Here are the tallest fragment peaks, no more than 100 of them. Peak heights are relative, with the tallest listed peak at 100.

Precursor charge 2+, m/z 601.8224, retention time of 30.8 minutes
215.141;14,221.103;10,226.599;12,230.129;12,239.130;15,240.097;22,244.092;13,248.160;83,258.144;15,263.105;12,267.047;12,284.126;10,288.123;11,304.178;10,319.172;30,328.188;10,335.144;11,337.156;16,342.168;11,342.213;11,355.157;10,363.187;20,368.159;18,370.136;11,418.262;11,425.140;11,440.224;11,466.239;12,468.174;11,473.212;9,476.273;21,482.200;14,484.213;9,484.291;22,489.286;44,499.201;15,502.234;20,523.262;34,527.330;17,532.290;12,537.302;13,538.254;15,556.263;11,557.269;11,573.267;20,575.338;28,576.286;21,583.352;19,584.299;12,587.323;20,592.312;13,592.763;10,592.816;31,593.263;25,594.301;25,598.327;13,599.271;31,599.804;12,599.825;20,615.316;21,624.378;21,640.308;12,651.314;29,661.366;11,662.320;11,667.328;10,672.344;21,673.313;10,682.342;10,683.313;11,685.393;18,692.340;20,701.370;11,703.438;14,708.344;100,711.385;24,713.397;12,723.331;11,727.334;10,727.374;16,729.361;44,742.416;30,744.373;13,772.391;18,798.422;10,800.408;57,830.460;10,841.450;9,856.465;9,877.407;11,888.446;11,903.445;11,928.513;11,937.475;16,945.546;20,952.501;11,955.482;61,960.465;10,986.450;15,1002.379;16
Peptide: EQQNKVLDTK (secure, 99%)
Mods: none
Chemical formula: C50H87N15O19
Calculated mass: 1201.6303 Da
Precursor error: -0.0 ppm
Bonds covered: 7 of 9
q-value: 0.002
Neutral mass: 1201.630 Da
Termini: one end was not made by the enzyme
Annotation: 248.160 y2; 955.482 b8; 592.816 parent-H2O++; 575.338 y5; 240.097 b2-H2O; 476.273 y4; 363.187 y3; 945.546 y8; 368.159 b3-H2O; 727.374 b6; 937.475 b8-H2O; 482.200 b4-H2O; 703.438 y6; 537.302 y9++; 928.513 y8-NH3; 342.213 int(NKV); 328.188 int(VLD)

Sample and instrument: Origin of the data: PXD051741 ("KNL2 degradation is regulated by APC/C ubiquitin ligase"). The biological source of the sample is Arabidopsis thaliana. Sample conditions: extract: IgG bead affinity purification, in-gel tryptic digest. Enzyme used for proteolysis: trypsin. Data were collected on maXis.